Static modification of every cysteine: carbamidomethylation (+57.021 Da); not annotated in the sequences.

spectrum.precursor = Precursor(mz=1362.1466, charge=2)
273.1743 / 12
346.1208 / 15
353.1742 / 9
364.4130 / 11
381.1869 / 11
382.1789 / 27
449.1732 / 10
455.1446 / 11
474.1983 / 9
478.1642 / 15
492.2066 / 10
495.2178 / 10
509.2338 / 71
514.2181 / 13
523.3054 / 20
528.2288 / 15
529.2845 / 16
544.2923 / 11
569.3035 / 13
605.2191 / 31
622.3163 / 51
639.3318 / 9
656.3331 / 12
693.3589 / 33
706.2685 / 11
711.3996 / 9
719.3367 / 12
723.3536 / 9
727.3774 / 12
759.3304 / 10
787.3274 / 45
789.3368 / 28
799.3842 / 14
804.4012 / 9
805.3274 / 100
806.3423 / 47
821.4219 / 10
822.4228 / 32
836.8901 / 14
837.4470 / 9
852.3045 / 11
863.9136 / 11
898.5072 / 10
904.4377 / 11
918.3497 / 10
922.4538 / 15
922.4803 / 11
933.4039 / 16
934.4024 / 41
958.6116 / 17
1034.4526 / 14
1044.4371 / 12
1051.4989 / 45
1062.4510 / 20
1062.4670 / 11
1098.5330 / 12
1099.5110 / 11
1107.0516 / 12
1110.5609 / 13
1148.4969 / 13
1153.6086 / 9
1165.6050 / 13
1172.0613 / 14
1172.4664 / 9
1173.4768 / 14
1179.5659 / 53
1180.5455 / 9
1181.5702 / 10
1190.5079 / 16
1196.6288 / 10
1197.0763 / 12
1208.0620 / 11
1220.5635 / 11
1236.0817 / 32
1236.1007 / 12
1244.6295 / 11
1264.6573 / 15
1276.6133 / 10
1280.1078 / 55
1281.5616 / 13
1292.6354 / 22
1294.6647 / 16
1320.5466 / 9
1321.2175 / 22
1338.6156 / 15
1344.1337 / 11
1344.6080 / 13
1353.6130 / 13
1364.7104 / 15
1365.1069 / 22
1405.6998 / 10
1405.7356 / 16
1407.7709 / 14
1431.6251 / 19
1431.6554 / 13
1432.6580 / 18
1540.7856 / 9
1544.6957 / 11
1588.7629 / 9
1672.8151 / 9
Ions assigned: 509.2338: y4 | 622.3163: y5 | 693.3589: y6 | 821.4219: y7 | 922.4538: y8 | 1051.4989: y9 | 1179.5659: y10 | 1292.6354: y11 | 1405.7356: y12 | 346.1208: b3 | 605.2191: b5 | 706.2685: b6 | 805.3274: b7 | 933.4039: b8 | 1190.5079: b10 | 1431.6554: b12 | 1544.6957: b13 | 1672.8151: b14 | 492.2066: y4-NH3 | 804.4012: y7-NH3 | 904.4377: y8-H2O | 787.3274: b7-H2O | 1044.4371: b9-NH3 | 1172.4664: b10-H2O | 1173.4768: b10-NH3 | 1353.6130: p-NH3²⁺ | 1432.6580: b12 M+1
Proposed peptide: SEEMQTVQQEQLLQETQALQQSF
Certainty: 99%
Modified residues: none | Theoretical neutral mass: 2722.2756 Da | Error: +1.1 ppm | Matched intensity: 39% | Bonds covered: 15 of 22 | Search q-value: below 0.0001 | Source protein: Plectin (PLEC, Q15149) | Species: Homo sapiens | Precursor neutral mass: 2722.279 Da | Residues whose order the peaks leave open: S1-E3, M4-Q5, Q9-E10, Q20-F23

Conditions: The sample was obtained from Homo sapiens. Recorded for this sample: material: esophagogastric junction tissue. The digest was prepared with trypsin. Note that the instrument was autoflex.